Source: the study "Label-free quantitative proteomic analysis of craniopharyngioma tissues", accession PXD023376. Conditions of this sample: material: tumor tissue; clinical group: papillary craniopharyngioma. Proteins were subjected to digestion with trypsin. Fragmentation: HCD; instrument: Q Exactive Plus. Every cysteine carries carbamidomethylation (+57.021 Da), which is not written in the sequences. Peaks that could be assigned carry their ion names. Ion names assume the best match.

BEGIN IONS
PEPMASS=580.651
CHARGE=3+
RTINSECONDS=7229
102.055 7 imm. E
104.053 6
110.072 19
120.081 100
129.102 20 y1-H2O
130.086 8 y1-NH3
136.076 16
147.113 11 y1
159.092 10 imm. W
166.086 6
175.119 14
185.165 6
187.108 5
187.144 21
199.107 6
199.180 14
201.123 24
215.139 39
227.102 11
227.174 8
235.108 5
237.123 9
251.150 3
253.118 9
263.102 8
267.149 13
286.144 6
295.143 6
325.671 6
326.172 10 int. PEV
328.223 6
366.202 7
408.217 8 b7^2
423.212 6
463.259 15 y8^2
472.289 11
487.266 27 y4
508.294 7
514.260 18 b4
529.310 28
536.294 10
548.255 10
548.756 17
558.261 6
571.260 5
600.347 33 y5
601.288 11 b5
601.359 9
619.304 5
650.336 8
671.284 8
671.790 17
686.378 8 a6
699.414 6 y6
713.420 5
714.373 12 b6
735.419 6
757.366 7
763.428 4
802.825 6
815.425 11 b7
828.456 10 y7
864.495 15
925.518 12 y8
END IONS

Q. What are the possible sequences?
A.
  RELDSITPEVLPGWK: 99%
Apparently also in the isolation window: REHINLGCDMDFDIAGPSIR, 4+, precursor 579.78. Ions: y1 175.119, y4 472.289, y5 529.310, b4 536.294, b5 650.336